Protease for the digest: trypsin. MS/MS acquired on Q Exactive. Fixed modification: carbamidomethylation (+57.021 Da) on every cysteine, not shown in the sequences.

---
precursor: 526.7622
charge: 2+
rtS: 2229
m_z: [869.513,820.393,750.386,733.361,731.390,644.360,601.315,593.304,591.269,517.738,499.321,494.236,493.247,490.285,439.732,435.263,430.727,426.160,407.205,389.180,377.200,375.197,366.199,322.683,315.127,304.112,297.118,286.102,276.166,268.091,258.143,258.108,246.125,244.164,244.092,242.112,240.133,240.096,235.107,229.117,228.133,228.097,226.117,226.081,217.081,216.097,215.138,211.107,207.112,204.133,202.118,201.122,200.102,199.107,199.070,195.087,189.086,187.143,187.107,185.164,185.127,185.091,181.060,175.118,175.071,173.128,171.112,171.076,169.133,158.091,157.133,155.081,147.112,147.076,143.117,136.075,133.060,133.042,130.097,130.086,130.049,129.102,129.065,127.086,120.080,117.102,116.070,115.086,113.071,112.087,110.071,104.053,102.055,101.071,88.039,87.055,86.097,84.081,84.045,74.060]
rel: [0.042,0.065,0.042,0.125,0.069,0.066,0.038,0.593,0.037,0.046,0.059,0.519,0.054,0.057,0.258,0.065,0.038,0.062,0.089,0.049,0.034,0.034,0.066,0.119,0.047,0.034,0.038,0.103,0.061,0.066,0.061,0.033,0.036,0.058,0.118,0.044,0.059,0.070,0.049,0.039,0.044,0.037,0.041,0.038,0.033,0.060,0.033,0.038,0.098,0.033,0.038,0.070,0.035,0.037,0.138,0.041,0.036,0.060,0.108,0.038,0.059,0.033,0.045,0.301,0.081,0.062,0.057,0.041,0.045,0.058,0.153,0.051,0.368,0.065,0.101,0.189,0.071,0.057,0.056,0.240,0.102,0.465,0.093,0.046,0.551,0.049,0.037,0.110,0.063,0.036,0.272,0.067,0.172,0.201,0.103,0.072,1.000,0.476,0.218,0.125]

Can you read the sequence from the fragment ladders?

A neutral mass of 1051.510 Da follows from the precursor at m/z 526.7622 with charge 2+.

y series from the C-terminal end, starting value H2O + H+ (19.018):
y1 175.118: +156.100 = R
y2 276.166: +101.048 = T
y3 407.205: +131.039 = M
y4 494.236: +87.031 = S
y5 593.304: +99.068 = V
From the end of the y ladder to the whole peptide (MH+): 459.21 = unidentified residues

b series from the N-terminal end, starting value H+ (1.007):
b1 130.049: +129.042 = possibly E
b2 217.081: +87.032 = S
b3 304.112: +87.031 = S

From b 304.112, y 593.304 and the neutral mass: 156.11 = R

The steps fix <gap 129.042>SSRVSMTR, where a mass stands for residues that they leave open.

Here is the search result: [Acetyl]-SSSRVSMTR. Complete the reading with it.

129.042 Da is [Acetyl]-S, whose residues add up to 129.043.
The peptide's calculated mass is 1051.508 Da.

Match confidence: 99%
Labelled peaks:
74.060 imm(T)
102.055 a1
104.053 imm(M)
112.087 imm(R-NH3)
130.049 b1
158.091 y1-NH3
175.118 y1
189.086 a2
199.070 b2-H2O
217.081 b2
276.166 y2
286.102 b3-H2O
304.112 b3
366.199 y6-H2O²⁺
389.180 b7²⁺
407.205 y3
494.236 y4
593.304 y5
731.390 y6-H2O